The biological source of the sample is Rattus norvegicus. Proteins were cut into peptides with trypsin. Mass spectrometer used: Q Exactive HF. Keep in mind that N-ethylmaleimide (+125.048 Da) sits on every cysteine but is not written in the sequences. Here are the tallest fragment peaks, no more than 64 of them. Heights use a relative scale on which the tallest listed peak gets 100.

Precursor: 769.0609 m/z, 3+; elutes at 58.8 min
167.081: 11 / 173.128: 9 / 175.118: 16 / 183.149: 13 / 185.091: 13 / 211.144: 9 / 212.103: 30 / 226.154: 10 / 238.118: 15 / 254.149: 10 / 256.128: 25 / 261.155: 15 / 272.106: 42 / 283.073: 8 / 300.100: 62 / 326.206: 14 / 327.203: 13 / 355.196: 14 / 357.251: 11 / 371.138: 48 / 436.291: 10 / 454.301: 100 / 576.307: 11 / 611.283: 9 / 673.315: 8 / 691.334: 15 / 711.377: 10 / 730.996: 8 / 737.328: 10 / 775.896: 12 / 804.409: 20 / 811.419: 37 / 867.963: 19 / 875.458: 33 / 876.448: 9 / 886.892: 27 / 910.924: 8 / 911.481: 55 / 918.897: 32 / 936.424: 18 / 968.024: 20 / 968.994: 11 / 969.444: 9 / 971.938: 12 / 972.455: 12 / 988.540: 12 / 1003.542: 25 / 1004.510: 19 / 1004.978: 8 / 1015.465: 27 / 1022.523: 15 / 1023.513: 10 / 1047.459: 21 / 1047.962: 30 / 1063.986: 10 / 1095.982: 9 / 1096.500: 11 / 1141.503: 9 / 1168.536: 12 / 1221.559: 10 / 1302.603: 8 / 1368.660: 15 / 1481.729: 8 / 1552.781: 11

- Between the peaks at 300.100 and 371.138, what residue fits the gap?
  Difference 71.038, in line with alanine (A) (residue mass 71.037).

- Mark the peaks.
  357.251 = y3 +PIK; 454.301 = y4 +P; 711.377 = y12²⁺; 775.896 = y13²⁺ +E; 811.419 = y14²⁺ +A; 867.963 = y15²⁺ +I; 911.481 = y16²⁺ +S; 968.024 = y17²⁺ +L; 1003.542 = y18²⁺ +A; 300.100 = b2 +AC; 371.138 = b3 +A; 436.291 = y4-H2O; 272.106 = a2

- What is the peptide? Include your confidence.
  ACALSIAESCRPGDKVPPIK - 99%

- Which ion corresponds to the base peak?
  The peak at m/z 454.301 is y4: the last 4 residues (PPIK), charge 1+.

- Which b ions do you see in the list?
  b2 and b3.